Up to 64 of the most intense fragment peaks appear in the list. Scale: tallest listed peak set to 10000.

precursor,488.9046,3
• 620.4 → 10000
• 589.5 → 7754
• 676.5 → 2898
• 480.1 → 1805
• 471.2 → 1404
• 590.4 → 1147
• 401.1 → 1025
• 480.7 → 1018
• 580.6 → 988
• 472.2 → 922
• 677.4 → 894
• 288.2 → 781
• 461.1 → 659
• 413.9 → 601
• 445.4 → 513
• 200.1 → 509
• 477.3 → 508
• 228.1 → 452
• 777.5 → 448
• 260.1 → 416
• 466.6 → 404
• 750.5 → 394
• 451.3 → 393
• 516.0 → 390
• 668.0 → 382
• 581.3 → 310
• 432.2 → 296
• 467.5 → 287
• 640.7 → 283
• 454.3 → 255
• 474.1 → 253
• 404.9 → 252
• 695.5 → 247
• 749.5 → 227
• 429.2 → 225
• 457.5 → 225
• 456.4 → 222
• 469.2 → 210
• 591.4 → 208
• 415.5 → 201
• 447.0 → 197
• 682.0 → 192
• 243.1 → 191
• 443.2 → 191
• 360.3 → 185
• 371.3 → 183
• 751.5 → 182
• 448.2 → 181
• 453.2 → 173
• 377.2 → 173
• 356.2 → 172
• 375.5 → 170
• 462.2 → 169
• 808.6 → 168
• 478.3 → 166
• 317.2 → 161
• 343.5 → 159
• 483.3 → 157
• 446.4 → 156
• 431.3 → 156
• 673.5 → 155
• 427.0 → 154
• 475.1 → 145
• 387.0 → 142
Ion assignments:
y10 2+	589.5
y11 2+	676.5
y10-H2O 2+ or y10-NH3 2+	580.6
b2	288.2
y7	777.5
a2	260.1
y9 2+	516.0
Best hit: LC[Propionamide]FRPSDNTQGR
Confidence: 0.99
Chemical formula: C60H97N21O20S | Monoisotopic mass: 1463.6939 Da | Intensity explained: 31% | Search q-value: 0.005 | Precursor neutral mass: 1463.692 Da | Order not fixed by the main ion series: R4-P5, S6-R12

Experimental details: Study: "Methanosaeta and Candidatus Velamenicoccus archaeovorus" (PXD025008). Conditions of this sample: run type: fraction series; organism: Methanosaeta and Candidatus Velamenicoccus archaeovorus (enrichment culture); material: cells; medium: methanogenic medium with limonene as carbon source; fraction: gel slice 01. Protease for the digest: trypsin. Acquisition details: instrument LTQ Orbitrap Velos, fragmentation CID. Low-resolution MS/MS; allow 0.5 m/z on fragment masses.